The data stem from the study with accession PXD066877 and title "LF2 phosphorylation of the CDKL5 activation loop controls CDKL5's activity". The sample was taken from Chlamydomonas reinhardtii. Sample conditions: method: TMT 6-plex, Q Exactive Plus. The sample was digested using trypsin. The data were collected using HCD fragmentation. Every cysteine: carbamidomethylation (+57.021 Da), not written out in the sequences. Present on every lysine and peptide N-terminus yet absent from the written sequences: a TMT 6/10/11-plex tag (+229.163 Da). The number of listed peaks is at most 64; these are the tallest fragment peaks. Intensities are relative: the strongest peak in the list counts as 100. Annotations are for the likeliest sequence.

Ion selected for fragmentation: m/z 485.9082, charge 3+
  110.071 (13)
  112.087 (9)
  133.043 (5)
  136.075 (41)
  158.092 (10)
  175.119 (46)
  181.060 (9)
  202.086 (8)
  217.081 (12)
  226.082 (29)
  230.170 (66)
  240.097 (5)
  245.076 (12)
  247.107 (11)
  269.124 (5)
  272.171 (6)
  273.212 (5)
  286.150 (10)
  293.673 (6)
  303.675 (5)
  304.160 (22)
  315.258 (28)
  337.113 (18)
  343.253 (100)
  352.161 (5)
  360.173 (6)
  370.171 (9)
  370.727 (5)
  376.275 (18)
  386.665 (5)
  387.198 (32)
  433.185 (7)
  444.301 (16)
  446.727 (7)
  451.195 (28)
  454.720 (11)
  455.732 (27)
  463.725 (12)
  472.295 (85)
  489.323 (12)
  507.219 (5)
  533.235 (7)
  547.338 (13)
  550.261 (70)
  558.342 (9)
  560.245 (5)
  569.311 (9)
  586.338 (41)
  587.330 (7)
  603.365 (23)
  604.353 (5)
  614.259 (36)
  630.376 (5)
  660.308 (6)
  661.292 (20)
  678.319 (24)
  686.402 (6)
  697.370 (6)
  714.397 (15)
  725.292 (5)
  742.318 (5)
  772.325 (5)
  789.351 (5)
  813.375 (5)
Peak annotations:
ion	m/z
y1 +R	175.119
y2 +E	304.160
y3 +M(ox)	451.195
y4 +Y	614.259
y5 +Q	742.318
b1 +I	343.253
b2 +E	472.295
b3 +N	586.338
b4 +Q	714.397
y1-NH3	158.092
y2-H2O	286.150
y3-CH4SO	387.198
y3-H2O	433.185
y4-CH4SO	550.261
y5-CH4SO	678.319
y5-NH3	725.292
b3-NH3	569.311
b4-NH3	697.370
a1	315.258
a2	444.301
a3	558.342
a4	686.402
Imm-R-NH3	112.087
Imm-Y	136.075
whole tag	230.170
Candidates, best first:
1. IENQQYM(ox)ER - high
Modifications: oxidation on M7 | Formula: C58[13C]4H99N16[15N]O21S | Theoretical neutral mass: 1454.7027 Da | Mass error: +0.1 ppm | Matched intensity: 66% | Cleavages seen: 8 of 8 | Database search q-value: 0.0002 | Source protein: Cilia- and flagella-associated protein 263 (CHLRE_17g717150v5, A0A2K3CQ22) | Neutral mass: 1454.703 Da